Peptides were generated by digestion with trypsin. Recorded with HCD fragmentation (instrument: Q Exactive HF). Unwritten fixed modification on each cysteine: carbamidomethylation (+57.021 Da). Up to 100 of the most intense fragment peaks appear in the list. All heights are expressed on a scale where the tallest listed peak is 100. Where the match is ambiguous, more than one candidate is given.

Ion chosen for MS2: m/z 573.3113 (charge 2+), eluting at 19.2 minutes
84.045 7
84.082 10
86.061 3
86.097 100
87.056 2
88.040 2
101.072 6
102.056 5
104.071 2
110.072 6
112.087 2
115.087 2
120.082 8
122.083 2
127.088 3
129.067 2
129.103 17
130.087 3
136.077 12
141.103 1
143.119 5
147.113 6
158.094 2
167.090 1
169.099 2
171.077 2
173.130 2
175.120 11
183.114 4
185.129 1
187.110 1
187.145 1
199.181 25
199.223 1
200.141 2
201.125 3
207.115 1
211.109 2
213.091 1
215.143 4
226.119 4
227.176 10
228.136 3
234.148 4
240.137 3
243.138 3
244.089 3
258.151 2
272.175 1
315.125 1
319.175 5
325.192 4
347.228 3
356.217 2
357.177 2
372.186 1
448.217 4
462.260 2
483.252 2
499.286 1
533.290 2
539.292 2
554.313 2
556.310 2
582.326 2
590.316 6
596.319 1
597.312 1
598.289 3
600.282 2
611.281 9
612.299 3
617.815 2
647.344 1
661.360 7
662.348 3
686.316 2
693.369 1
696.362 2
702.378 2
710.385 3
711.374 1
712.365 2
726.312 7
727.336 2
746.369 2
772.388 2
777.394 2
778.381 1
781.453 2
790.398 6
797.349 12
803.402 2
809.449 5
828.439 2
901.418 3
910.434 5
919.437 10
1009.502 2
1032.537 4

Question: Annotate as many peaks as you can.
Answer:
- imm. E-H2O, 84.05
- imm. K-NH3, 84.08
- imm. L/I, 86.10
- imm. D, 88.04
- internal AG-CO, 101.07
- imm. E, 102.06
- internal AG, 129.07
- y1-H2O, 129.10
- y1-NH3, 130.09
- y1, 147.11
- internal IS-CO, 173.13
- internal IS-H2O, 183.11
- a2, 199.18
- internal IS, 201.13
- b2, 227.18
- y2, 234.15
- y3, 347.23
- b3, 356.22
- internal GADI, 357.18
- y4, 462.26
- y5, 533.29
- y6, 590.32
- y7, 661.36
- y8-H2O, 772.39
- y8, 790.40
- y9-H2O, 901.42
- y9, 919.44
- y10, 1032.54

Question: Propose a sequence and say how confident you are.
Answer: ILQ(+0.98)EAGADISK
Conf.: near certain, 99%

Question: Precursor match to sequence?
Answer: Against the calculated m/z of 573.3061, the error is +9.1 ppm.